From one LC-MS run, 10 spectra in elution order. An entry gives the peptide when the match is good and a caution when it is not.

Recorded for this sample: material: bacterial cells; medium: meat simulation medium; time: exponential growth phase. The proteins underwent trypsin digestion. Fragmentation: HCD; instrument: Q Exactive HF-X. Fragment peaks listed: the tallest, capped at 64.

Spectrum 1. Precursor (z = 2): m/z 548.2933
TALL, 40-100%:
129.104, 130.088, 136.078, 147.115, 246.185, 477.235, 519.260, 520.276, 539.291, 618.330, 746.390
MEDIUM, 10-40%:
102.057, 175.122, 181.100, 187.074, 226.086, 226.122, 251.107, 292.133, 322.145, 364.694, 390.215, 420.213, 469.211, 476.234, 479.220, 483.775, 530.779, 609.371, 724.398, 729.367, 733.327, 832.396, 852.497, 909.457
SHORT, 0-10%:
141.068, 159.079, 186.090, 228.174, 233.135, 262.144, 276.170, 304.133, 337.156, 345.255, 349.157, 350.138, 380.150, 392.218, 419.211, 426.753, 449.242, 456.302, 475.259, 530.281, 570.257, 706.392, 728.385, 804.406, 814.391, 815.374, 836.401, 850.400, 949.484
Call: ENKDTYVVK
Match probability: 99%
Annotation: 102.057: a1; 129.104: y1-H2O; 130.088: y1-NH3; 136.078: immonium Y; 147.115: y1; 226.086: b2-H2O; 228.174: y2-H2O; 246.185: y2; 345.255: y3; 380.150: int. DTY; 426.753: y7(2+); 469.211: b4-H2O; 475.259: y8-NH3(2+); 479.220: int. DTYV; 483.775: y8(2+); 539.291: p-H2O(2+); 570.257: b5-H2O; 609.371: y5; 706.392: y6-H2O; 724.398: y6; 733.327: b6-H2O; 832.396: b7-H2O; 850.400: b7; 852.497: y7; 949.484: b8

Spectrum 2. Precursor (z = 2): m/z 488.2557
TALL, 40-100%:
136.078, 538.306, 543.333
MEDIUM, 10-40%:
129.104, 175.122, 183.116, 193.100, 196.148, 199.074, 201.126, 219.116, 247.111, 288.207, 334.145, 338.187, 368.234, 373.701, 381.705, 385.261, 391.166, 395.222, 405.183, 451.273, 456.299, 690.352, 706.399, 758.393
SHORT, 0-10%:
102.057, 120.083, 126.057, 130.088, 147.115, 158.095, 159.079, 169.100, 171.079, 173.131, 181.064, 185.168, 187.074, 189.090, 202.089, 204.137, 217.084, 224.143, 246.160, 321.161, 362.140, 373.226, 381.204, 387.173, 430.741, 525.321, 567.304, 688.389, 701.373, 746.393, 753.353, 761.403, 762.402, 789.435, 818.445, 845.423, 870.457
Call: DAT[-18.0106]YSAPLR
Match probability: 90%
Annotation: 136.078: immonium Y; 158.095: y1-NH3; 159.079: a2; 169.100: int. AP; 175.122: y1; 187.074: b2; 219.116: int. T[-18.0106]Y-CO; 247.111: int. T[-18.0106]Y; 288.207: y2; 334.145: int. T[-18.0106]YS; 368.234: y3-NH3; 385.261: y3; 395.222: y7(2+); 405.183: int. AT[-18.0106]YS; 430.741: y8(2+); 456.299: y4; 525.321: y5-H2O; 543.333: y5; 688.389: y6-H2O; 706.399: y6; 789.435: y7

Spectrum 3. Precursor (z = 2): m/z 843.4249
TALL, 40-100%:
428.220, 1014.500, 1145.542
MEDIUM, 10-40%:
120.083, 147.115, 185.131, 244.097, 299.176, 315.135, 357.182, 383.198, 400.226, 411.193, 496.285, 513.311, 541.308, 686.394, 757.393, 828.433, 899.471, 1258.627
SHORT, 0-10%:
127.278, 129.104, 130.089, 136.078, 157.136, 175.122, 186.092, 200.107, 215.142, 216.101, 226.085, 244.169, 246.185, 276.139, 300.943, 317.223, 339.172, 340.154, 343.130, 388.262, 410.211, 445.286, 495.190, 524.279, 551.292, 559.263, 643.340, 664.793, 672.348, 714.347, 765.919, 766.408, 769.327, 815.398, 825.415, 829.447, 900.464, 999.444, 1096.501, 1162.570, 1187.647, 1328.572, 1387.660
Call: LANEIMDAANN[-17.0265]TGAAVK
Match probability: 50%
Other candidates: LANEIMDAAN[-17.0265]NTGAAVK [25%]
Annotation, taking the likeliest candidate: 129.104: y1-H2O; 130.089: y1-NH3; 147.115: y1; 157.136: a2; 185.131: b2; 186.092: int. AN; 200.107: int. GAA; 216.101: int. NE-CO; 226.085: int. NE-H2O; 244.097: int. NE; 246.185: y2; 299.176: b3; 315.135: int. ANE; 317.223: y3; 339.172: int. NEI-H2O; 357.182: int. NEI; 388.262: y4; 400.226: a4; 410.211: b4-H2O; 411.193: b4-NH3; 428.220: b4; 445.286: y5; 513.311: a5; 524.279: b5-NH3; 541.308: b5; 672.348: b6; 757.393: y8; 828.433: y9; 899.471: y10; 1014.500: y11; 1145.542: y12; 1258.627: y13

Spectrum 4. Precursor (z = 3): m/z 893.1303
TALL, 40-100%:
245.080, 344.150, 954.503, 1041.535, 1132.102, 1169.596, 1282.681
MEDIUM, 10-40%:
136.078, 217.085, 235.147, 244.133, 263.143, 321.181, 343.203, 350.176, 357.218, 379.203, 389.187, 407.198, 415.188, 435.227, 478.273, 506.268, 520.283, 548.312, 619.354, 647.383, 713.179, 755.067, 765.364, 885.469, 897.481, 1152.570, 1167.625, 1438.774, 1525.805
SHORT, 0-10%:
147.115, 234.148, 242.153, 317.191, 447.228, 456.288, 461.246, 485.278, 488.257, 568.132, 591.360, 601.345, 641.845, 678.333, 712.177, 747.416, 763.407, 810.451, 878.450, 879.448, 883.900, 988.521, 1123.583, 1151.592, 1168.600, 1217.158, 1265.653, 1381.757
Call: DEVAPEELAHEKEVLTQQALNEGK
Match probability: 90%
Annotation: 147.115: y1; 217.085: a2; 245.080: b2; 343.203: int. LTQ; 344.150: b3; 357.218: int. KEV; 415.188: b4; 447.228: y4; 988.521: y9; 1123.583: y20-NH3(2+); 1132.102: y20(2+); 1167.625: y21(2+); 1217.158: y22(2+)

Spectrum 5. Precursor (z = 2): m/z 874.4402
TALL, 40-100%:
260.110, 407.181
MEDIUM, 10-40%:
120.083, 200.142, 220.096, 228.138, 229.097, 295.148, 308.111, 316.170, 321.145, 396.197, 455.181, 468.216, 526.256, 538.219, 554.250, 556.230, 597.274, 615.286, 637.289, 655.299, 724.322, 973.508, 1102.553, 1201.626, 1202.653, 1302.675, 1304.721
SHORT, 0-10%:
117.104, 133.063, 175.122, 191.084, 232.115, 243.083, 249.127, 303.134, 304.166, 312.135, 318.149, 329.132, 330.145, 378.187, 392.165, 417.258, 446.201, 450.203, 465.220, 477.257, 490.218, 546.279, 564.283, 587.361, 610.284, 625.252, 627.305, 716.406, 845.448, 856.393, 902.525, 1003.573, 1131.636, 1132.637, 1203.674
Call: NLW[+31.9898]TVEQEEAVIER
Match probability: 90%
Annotation: 175.122: y1; 200.142: a2; 228.138: b2; 304.166: y2; 587.361: y5; 716.406: y6; 845.448: y7; 973.508: y8; 1102.553: y9; 1201.626: y10; 1302.675: y11

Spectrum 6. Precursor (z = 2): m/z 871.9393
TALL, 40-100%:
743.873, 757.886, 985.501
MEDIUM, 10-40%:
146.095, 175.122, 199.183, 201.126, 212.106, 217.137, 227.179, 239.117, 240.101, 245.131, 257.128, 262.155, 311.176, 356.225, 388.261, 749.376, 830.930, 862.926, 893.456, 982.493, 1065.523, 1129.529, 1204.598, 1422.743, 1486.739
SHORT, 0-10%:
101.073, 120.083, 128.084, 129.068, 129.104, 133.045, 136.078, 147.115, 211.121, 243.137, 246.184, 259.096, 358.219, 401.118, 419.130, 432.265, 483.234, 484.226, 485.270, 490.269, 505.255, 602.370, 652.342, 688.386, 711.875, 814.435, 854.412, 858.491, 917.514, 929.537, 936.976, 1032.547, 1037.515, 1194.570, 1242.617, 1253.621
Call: QQPFIM[+15.9949]GC[+57.0215]YGLGISR
Match probability: 99%
Annotation: 101.073: a1; 120.083: immonium F; 133.045: immonium C(cam); 136.078: immonium Y; 175.122: y1; 239.117: b2-H2O; 240.101: b2-NH3; 245.131: y2-NH3; 257.128: b2; 262.155: y2; 358.219: int. PFI; 432.265: y4; 484.226: b4-NH3; 505.255: int. PFIM[+15.9949]; 602.370: y6; 711.875: y13-CH4SO(2+); 743.873: y13(2+); 862.926: p-H2O(2+); 982.493: y9; 1065.523: y10-CH4SO; 1129.529: y10; 1242.617: y11; 1422.743: y13-CH4SO; 1486.739: y13

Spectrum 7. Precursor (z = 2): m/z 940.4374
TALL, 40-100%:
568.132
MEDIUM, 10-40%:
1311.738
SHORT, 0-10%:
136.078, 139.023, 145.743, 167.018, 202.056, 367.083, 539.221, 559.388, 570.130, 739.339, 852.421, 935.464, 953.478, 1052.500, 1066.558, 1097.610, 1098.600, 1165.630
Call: unidentified

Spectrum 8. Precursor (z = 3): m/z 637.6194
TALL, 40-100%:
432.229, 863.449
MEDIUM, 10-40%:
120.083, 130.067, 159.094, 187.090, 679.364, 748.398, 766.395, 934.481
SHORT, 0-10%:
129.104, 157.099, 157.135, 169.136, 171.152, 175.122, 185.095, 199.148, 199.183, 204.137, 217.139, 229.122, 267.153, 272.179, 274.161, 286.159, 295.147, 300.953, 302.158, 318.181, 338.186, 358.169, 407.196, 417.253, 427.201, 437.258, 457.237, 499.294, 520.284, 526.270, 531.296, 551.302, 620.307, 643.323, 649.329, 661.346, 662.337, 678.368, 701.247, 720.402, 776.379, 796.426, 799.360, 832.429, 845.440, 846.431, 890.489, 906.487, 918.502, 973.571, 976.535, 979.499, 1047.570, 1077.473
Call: FDGEVEVNDGFFNVNGK with an aluminium ion in place of three protons (+23.958 Da); the site is not settled
Match probability: 40%
Annotation: 120.083: immonium F; 129.104: y1-H2O; 204.137: y2; 318.181: y3; 417.253: y4; 531.296: y5; 661.346: y6-NH3; 678.368: y6; 701.247: b6

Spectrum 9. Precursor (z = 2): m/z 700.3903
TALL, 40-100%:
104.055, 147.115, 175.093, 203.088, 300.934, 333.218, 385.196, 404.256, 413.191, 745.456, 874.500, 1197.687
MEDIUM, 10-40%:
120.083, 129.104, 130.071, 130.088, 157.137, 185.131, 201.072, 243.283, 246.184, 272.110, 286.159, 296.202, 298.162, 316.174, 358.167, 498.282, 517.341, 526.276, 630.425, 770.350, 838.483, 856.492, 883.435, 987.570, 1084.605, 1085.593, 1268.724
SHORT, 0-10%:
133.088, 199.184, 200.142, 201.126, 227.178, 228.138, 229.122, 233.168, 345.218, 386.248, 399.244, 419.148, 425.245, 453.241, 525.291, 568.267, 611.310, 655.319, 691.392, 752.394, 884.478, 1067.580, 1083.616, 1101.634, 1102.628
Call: MALN[-17.0265]IEDIIASVK
Match probability: 75%
Annotation: 104.055: immonium M; 129.104: y1-H2O; 130.088: y1-NH3; 147.115: y1; 157.137: int. AL-CO; 175.093: a2; 185.131: int. AL; 199.184: int. II-CO; 201.126: int. DI-CO; 203.088: b2; 227.178: int. II; 229.122: int. DI; 246.184: y2; 298.162: b3-H2O; 316.174: b3; 333.218: y3; 358.167: int. IED; 385.196: a4; 386.248: y4-H2O; 404.256: y4; 413.191: b4; 453.241: int. LN[-17.0265]IE; 498.282: a5; 517.341: y5; 526.276: b5; 630.425: y6; 655.319: b6; 745.456: y7; 770.350: b7; 856.492: y8-H2O; 874.500: y8; 883.435: b8; 1067.580: y10-NH3; 1084.605: y10; 1197.687: y11; 1268.724: y12

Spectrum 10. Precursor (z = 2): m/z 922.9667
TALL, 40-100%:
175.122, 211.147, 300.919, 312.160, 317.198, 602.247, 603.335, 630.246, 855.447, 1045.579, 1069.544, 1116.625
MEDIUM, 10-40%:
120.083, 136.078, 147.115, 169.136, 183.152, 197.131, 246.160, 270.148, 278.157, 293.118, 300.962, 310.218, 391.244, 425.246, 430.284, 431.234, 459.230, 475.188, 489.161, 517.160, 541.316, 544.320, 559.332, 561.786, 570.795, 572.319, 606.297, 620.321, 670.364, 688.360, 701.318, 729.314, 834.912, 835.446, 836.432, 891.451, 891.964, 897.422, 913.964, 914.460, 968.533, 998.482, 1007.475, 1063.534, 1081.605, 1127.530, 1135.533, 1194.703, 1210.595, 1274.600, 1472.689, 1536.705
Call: EAYELVAPIFEEIAAR plus an aluminium ion in place of three protons (+23.958 Da), site not determined
Match probability: 90%
Annotation: 120.083: immonium F; 136.078: immonium Y; 175.122: y1; 246.160: y2; 317.198: y3; 430.284: y4; 489.161: a4; 517.160: b4; 541.316: y5-H2O; 559.332: y5; 602.247: a5; 630.246: b5; 670.364: y6-H2O; 701.318: a6; 729.314: b6; 835.446: y7; 897.422: b8; 913.964: p-H2O(2+); 914.460: p-NH3(2+); 1045.579: y9; 1116.625: y10